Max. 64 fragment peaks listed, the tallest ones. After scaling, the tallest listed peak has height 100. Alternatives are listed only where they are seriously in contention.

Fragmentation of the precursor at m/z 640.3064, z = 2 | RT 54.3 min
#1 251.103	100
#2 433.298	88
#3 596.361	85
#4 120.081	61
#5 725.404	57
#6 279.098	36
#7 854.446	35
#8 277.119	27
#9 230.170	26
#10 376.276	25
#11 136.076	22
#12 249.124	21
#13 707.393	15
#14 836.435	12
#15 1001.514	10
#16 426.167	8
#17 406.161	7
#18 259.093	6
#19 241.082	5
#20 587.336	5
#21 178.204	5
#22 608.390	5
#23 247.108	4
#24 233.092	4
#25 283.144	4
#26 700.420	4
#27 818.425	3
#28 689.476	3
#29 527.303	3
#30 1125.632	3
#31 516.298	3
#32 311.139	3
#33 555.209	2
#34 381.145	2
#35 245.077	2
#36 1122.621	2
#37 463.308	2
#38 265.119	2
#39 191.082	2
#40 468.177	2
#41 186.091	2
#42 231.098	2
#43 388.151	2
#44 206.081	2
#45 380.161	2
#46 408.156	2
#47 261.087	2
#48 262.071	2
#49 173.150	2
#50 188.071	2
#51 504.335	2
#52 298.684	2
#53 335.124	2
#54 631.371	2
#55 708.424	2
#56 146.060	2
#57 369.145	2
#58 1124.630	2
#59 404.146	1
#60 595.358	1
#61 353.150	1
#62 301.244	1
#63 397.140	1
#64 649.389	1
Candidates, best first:
1) DYFEEYGK(tmt), probability 99%
Mods: a TMT 6/10/11-plex tag on K8; Intensity explained: 88%; Cleavages seen: 6 of 7; Protein: Heterogeneous nuclear ribonucleoproteins A2/B1 (Hnrnpa2b1, O88569); Protein positions: 130-137; Organism: Mus musculus; Precursor neutral mass: 1278.598 Da; Residues whose order the peaks leave open: D1-Y2
Explained peaks: Imm-F 120.081 | Imm-Y 136.076 | intact tag 230.170 | int. EE-CO 231.098 | int. EE-H2O 241.082 | int. FE-CO 249.124 | a(2) 251.103 | int. EE 259.093 | b(2)-H2O 261.087 | int. FE 277.119 | b(2) 279.098 | int. YF-CO 283.144 | int. YF 311.139 | y(1) 376.276 | int. FEE-H2O 388.151 | int. FEE 406.161 | b(3)-H2O 408.156 | b(3) 426.167 | y(2) 433.298 | b(4) 555.209 | y(3) 596.361 | y(4)-H2O 707.393 | y(4) 725.404 | y(5)-H2O 836.435 | y(5) 854.446 | y(6) 1001.514

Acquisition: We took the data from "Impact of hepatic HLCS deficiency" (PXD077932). organism=Mus musculus. The sample was digested using trypsin. How were the spectra acquired? On Orbitrap Fusion Lumos, using HCD.